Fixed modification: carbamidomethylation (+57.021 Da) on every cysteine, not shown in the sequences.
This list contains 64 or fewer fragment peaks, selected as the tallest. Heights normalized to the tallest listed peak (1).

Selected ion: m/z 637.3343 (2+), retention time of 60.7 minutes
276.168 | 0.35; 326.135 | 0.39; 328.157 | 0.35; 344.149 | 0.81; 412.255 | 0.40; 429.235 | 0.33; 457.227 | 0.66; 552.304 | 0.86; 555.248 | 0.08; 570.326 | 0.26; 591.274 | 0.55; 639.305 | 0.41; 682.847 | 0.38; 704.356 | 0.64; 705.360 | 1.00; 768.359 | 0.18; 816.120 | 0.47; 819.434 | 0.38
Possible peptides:
1. EVDLILAEDTR | 99%
Modified residues: none
Molecular formula: C54H92N14O21
Theoretical neutral mass: 1272.6561 Da
Precursor mass error: -1.6 ppm
Intensity explained: 54%
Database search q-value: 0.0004
From protein: Ribosomal RNA small subunit methyltransferase I (rsmI, A0A1M5TFI6)
Protein positions: 27-37
Organism: Flavobacterium johnsoniae
Observed mass: 1272.654 Da
Order not fixed by the main ion series: E1-D3, A7-D9, T10-R11
Identified fragments:
| m/z | ion |
|---|---|
| 276.17 | y2 |
| 591.27 | y5 |
| 704.36 | y6 |
| 344.15 | b3 |
| 457.23 | b4 |
| 326.14 | b3-H2O |
| 552.30 | b5-H2O |
| 429.24 | a4 |

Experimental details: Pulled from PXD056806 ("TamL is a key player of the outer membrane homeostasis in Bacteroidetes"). The analysed material came from Flavobacterium johnsoniae. The protease here was trypsin. MS used: timsTOF Pro.